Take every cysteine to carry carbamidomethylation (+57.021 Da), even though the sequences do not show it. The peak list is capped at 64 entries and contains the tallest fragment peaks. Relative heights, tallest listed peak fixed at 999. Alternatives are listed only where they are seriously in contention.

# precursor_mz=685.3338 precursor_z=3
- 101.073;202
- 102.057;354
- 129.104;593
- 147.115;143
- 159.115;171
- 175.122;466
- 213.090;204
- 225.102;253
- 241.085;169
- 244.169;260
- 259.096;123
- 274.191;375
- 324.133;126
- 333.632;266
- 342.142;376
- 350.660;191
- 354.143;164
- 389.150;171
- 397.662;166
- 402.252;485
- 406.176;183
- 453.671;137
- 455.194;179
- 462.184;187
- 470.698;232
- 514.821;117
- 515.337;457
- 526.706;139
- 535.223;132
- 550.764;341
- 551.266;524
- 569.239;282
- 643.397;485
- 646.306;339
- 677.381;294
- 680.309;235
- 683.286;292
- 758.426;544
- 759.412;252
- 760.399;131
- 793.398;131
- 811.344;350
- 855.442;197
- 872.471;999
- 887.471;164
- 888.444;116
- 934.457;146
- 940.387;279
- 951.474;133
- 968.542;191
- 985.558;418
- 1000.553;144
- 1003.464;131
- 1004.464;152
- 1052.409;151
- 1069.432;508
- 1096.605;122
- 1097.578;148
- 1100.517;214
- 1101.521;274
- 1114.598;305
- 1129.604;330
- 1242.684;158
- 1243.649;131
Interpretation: SHETNNQEELNDQLQVR 99%
PTMs: none; Formula: C82H132N28O34; Calculated mass: 2052.9461 Da; Cleavages seen: 15 of 16; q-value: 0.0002; Source protein: Lysine--tRNA ligase (lysS, A0A5F0MW90); Neutral mass: 2052.980 Da; Residues the ladder does not order: S1-H2
Peak labels: y7 = 872.47, y6 = 758.43, b9 = 1069.43, y5 = 643.40, y3 = 402.25, y1 = 175.12, y4 = 515.34, y8 = 985.56, b6(2+) = 342.14, y2 = 274.19, immonium E = 102.06, b7 = 811.34, y9 = 1114.60, b6 = 683.29, b5 = 569.24, b8 = 940.39, b6-NH3(2+) = 333.63, b2 = 225.10, b8(2+) = 470.70, immonium Q = 101.07, y7-NH3 = 855.44, b8-NH3(2+) = 462.18, b7(2+) = 406.18, b4 = 455.19, EE-H2O internal = 241.09, b7-NH3(2+) = 397.66, b3 = 354.14, b9-NH3 = 1052.41, y9-NH3 = 1097.58, b9-NH3(2+) = 526.71, b9(2+) = 535.22, y10 = 1243.65, EE internal = 259.10
Apparently also in the isolation window: KIEINQLEQQK [z=2] - y1 = 147.12, y7 = 887.47, y8 = 1000.55, y9 = 1129.60, y10 = 1242.68

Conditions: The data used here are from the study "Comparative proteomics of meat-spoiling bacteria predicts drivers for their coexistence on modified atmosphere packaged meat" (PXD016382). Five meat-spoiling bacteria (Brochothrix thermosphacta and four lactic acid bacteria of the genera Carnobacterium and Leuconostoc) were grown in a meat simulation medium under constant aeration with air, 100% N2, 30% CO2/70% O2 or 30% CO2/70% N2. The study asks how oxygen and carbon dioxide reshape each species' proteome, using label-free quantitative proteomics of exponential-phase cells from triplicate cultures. Sample details: material: bacterial cells; medium: meat simulation medium; time: exponential growth phase. Cleaved with trypsin. These are HCD spectra acquired on Q Exactive HF-X.